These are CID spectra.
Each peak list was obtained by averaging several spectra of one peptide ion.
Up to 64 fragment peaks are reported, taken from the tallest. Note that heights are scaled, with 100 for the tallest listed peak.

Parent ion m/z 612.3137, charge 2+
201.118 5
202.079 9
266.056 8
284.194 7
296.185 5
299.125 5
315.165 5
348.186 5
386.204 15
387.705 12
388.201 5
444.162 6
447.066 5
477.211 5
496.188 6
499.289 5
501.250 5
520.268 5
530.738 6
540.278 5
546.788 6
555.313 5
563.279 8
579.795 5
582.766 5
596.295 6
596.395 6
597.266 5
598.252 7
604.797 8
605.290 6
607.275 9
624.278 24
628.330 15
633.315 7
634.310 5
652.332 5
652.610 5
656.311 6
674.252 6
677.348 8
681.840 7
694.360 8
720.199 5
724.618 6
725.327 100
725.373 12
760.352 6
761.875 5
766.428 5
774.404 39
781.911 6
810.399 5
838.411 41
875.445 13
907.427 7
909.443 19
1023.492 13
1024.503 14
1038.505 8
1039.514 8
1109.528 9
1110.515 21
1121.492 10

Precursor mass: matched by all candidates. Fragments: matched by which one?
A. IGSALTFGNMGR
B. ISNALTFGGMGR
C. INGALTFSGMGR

B, which is ISNALTFGGMGR.

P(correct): 0.99
Assigned peaks: 201.118 = b2 | 202.079 = internal SN | 315.165 = b3 | 386.204 = b4 | 477.211 = y5 | 499.289 = b5 | 607.275 = y6-NH3 | 624.278 = y6 | 725.327 = y7 | 838.411 = y8 | 909.443 = y9 | 1023.492 = y10 | 1024.503 = y10 iso1 | 1110.515 = y11